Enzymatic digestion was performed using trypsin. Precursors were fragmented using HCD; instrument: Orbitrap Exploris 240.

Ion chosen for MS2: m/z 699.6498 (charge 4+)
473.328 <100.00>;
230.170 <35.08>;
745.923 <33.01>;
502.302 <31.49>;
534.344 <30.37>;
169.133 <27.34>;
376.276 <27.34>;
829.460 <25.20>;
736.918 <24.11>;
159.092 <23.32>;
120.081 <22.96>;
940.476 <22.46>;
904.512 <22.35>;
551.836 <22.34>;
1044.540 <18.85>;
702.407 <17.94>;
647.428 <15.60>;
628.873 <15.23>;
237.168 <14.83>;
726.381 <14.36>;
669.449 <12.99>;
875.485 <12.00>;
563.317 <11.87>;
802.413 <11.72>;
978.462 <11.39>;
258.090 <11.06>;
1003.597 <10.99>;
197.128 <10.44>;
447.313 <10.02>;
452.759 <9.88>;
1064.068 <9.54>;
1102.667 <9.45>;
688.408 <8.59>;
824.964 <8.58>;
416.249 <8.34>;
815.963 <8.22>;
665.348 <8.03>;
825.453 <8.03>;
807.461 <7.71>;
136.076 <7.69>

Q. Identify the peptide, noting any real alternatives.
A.
1) [TMT6plex]-WFYVDFGGVK[TMT6plex]PVGSEPVPK[TMT6plex] (confidence 99%)

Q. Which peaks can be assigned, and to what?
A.
473.328 y2
230.170 tag ion
169.133 internal-PV-CO
376.276 y1
829.460 b10²⁺
159.092 immonium W
120.081 immonium F
940.476 b5
237.168 y2²⁺
726.381 b3
669.449 y4
563.317 b2
197.128 internal-PV
1064.068 b15²⁺
416.249 b1
825.453 b4
136.076 immonium Y

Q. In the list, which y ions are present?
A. y1, y2 and y4.

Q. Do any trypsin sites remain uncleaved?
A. Missed cleavages: none.

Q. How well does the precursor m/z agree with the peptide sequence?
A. By calculation the m/z is 699.6489, which means an error of +1.2 ppm.

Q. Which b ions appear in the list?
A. b1, b2, b3, b4, b5, b10 and b15.